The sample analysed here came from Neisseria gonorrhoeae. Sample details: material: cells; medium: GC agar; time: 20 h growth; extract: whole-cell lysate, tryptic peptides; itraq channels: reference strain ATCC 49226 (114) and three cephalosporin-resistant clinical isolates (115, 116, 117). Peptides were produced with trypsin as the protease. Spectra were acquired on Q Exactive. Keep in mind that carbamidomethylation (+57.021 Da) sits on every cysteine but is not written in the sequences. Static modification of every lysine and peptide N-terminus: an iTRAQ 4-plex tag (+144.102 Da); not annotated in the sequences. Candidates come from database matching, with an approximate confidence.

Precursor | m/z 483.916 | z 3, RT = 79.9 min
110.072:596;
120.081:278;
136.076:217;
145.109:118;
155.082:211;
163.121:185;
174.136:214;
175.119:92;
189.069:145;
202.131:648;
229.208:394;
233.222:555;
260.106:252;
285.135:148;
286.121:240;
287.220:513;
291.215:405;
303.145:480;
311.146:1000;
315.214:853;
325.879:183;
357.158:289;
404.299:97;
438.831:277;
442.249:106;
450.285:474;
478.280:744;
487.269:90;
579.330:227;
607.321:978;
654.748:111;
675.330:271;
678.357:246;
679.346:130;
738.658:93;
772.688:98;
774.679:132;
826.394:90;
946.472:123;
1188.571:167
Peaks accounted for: 303.145: y2 +FH | 487.269: y4 +AL | 675.330: y6 +GM | 202.131: b1 +G | 315.214: b2 +I | 478.280: b3 +Y | 607.321: b4 +E | 678.357: b5 +A | 285.135: y2-H2O | 174.136: a1 | 287.220: a2 | 450.285: a3 | 579.330: a4 | 155.082: int. PG | 189.069: int. GM | 260.106: int. GMA | 286.121: int. PGM | 357.158: int. APGM | 110.072: H immonium | 120.081: F immonium | 136.076: Y immonium | 145.109: intact tag
What it could be:
1. GIYEAPGMALFH (prob. 99%)
Modified residues: only the fixed ones; Formula: C65[13C]3H100N15[15N]O17S; Calculated monoisotopic mass: 1448.7244 Da; Explained intensity: 66%; Cleavages seen: 8 of 11; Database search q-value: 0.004; Neutral mass: 1448.726 Da; Termini: one end was not made by the enzyme; Residues the ladder does not order: G7-M8, A9-L10, F11-H12